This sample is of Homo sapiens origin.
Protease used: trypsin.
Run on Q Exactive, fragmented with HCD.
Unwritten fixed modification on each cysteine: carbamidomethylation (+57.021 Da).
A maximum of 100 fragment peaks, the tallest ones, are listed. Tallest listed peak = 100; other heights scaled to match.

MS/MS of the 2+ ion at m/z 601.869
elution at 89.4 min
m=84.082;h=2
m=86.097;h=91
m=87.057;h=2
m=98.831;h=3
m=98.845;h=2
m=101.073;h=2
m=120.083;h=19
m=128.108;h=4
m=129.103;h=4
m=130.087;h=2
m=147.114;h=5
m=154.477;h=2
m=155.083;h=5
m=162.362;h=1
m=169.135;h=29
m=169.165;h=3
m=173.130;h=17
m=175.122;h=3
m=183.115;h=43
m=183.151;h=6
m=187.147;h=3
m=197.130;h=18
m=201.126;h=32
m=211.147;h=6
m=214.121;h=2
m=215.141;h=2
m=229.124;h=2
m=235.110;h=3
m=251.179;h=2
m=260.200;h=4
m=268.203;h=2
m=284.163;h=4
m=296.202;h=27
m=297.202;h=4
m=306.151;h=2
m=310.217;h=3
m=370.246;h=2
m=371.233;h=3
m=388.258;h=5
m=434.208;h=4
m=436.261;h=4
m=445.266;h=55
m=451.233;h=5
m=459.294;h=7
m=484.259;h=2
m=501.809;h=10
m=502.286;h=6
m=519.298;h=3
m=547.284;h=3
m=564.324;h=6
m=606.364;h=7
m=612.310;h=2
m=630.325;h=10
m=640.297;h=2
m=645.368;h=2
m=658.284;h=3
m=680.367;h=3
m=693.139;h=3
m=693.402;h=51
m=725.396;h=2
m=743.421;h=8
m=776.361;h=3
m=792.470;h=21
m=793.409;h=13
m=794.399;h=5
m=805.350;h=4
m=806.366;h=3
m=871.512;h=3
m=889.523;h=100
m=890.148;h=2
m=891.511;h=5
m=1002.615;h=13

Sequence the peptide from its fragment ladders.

With a charge of 2+, the precursor at m/z 601.869 amounts to 1201.723 Da as a neutral molecule.

y ladder, starting at 19.018 for water plus a proton, read from the C-terminus:
y1 147.114: +128.096 = K
y2 260.200: +113.086 = L/I
y3 388.258: +128.058 = Q
y4 459.294: +71.036 = A
y5 606.364: +147.070 = F
y6 693.402: +87.038 = S
y7 792.470: +99.068 = V
y8 889.523: +97.053 = P
y9 1002.615: +113.092 = L/I
Last y ion to MH+: 200.12 = a gap that could be L/I + S, or T + V

Sequence with mass gaps: [gap 200.12]LPVSFAQLK. L is written for L/I.

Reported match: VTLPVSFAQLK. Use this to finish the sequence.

200.12 = VT (calculated 200.116)
Total: 1201.707 Da calculated, 1201.723 Da from the precursor.

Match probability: 99%
Fragment assignments: K-17 immonium (84.082) | L/I immonium (86.097) | Q immonium (101.073) | F immonium (120.083) | y1-18 (129.103) | y1-17 (130.087) | y1 (147.114) | internal-PV-28 (169.135) | a2 (173.130) | b2-18 (183.115) | internal-LP-28 (183.151) | internal-TL-28 (187.147) | internal-PV (197.130) | b2 (201.126) | internal-LP (211.147) | internal-TL (215.141) | internal-SF (235.110) | y2 (260.200) | internal-PVS (284.163) | b3-18 (296.202) | internal-SFA (306.151) | internal-LPV (310.217) | y3-18 (370.246) | y3-17 (371.233) | y3 (388.258) | internal-SFAQ (434.208) | y8-18^2 (436.261) | y8^2 (445.266) | y4 (459.294) | y9^2 (501.809) | y5 (606.364) | y6 (693.402) | y7 (792.470) | y8-18 (871.512) | y8 (889.523) | y9 (1002.615)